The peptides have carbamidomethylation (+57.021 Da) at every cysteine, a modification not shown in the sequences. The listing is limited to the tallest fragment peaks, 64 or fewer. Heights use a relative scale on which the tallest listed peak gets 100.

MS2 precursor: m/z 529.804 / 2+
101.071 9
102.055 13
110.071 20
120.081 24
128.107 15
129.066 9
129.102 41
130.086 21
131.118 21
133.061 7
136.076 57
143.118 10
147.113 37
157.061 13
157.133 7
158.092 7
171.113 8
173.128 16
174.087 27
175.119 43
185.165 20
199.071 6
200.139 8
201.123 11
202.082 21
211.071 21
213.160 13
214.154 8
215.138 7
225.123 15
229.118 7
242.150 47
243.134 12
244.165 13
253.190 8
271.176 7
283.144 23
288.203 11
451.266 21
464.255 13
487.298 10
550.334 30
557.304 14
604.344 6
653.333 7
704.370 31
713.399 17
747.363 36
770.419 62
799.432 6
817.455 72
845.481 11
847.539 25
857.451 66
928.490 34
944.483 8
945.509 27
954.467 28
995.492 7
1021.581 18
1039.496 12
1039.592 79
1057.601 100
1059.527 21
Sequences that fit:
  IQIFHSSVK: 99%
Calculated mass: 1057.5920 Da; Explained intensity: 29%; Bonds covered: 5 of 8; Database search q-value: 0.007; Observed mass: 1057.593 Da
Fragment matches: {"101.071": "imm(Q)", "110.071": "imm(H)", "120.081": "imm(F)", "129.102": "y1-H2O", "130.086": "y1-NH3", "147.113": "y1", "214.154": "a2", "225.123": "b2-NH3", "242.150": "b2", "464.255": "y8-H2O²⁺", "557.304": "y5", "704.370": "y6", "817.455": "y7", "928.490": "y8-NH3", "945.509": "y8"}

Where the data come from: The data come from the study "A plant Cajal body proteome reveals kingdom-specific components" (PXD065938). The sample comes from Nicotiana benthamiana. Conditions of this sample: material: leaf nuclear fractions and isolated Cajal bodies; extract: fluorescence-activated sorted nuclei and particles, crosslink reversed; method: label-free, Orbitrap Exploris 480, top20 HCD; pooled peak list. The protein sample was treated with trypsin for digestion. The software merged each recognised isotope cluster into one peak at charge 1.